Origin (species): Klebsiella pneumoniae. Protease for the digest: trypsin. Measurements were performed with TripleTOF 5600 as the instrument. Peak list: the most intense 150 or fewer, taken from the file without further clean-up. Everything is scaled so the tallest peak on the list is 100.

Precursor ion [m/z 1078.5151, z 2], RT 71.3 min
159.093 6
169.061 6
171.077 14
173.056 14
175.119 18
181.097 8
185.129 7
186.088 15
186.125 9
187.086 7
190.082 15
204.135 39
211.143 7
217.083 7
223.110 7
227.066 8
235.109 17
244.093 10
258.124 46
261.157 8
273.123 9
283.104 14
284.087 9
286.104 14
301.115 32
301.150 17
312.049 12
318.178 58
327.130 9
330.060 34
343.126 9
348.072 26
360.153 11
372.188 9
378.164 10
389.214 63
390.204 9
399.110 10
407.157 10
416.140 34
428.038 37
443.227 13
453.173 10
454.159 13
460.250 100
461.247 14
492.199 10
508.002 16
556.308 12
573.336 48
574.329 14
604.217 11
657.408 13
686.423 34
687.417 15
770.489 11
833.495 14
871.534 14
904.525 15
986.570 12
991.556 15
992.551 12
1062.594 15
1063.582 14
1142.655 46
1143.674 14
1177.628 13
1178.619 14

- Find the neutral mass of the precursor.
  Take the m/z, subtract 1.00728, multiply what remains by 2, and you get 2155.016 Da.

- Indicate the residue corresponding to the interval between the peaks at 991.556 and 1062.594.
  The residue matching the gap of 71.038 is alanine (A), residue mass 71.037.

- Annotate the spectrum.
  171.077 → b2-H2O
173.056 → internal-DG
185.129 → internal-LA
186.088 → internal-GQ
186.125 → y2-H2O
204.135 → y2
217.083 → internal-TD
244.093 → internal-QD
286.104 → b3-H2O
301.115 → internal-DGQ
301.150 → y3-NH3
318.178 → y3
343.126 → b4-H2O
372.188 → y4-NH3
389.214 → y4
416.140 → internal-DGQD
443.227 → y5-NH3
460.250 → y5
556.308 → y6-NH3
573.336 → y6
604.217 → b6
686.423 → y7
833.495 → y8
904.525 → y9
991.556 → y10
992.551 → y10 M+1
1062.594 → y11
1177.628 → y12

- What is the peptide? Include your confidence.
  1. STDGQDFDLDASAFLLAANGK, probability 0.99

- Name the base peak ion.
  m/z 460.250 is y5: the last 5 residues (AANGK), charge 1+.

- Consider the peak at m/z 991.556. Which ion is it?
  m/z 991.556 is labelled y10, which refers to the last 10 residues (SAFLLAANGK), charge 1+.

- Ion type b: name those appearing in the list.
  b6.